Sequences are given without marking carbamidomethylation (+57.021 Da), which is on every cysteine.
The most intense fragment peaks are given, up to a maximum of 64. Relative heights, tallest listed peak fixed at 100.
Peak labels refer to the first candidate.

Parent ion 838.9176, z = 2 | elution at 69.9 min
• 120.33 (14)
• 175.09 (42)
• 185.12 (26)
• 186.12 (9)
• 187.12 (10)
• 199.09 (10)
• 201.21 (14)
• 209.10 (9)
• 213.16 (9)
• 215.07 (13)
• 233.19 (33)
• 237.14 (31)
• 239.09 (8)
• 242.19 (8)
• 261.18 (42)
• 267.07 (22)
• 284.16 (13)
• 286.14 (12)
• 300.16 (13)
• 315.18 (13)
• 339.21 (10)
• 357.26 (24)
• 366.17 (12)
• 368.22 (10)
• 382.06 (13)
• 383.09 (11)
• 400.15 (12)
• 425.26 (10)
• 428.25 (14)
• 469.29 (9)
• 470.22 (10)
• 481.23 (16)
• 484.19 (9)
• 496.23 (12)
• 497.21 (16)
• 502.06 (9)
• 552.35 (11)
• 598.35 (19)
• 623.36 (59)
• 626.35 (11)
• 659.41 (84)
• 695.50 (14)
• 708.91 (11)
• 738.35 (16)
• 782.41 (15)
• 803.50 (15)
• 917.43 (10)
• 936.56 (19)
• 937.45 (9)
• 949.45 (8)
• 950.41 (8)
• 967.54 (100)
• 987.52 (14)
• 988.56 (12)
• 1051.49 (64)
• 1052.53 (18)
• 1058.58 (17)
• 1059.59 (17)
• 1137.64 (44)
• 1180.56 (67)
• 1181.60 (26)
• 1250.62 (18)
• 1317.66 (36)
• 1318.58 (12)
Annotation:
y1 175.09
y4 552.35
y5 623.36
y6 738.35
y8 936.56
y9 1051.49
y10 1180.56
y11 1317.66
y11(2+) 659.41
y12(2+) 708.91
y13(2+) 782.41
b2 261.18
b4 497.21
b5 626.35
b8(2+) 470.22
y2-H2O 286.14
a2 233.19
a4 469.29
a5 598.35
y8 M+1 937.45
y9 M+1 1052.53
y10 M+1 1181.60
y11 M+1 1318.58
Top hit: IFVHEDVVDAFTER (prob. 99%)
Mods: none; Error: +0.0 ppm; Share of listed intensity explained: 49%; Backbone bonds with an ion: 10 of 13; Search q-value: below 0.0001; Organism: Mycolicibacterium smegmatis; Neutral mass: 1675.821 Da; Order not fixed by the main ion series: F11-E13

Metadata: The sample is from Mycolicibacterium smegmatis. The sample: material: whole cells; medium: Middlebrook 7H9; time: mid-exponential phase (OD600 0.8); genotype: wild type. Digestion of the proteins employed trypsin. Measurements were performed with Orbitrap Fusion as the instrument. Low-resolution MS/MS; allow 0.5 m/z on fragment masses.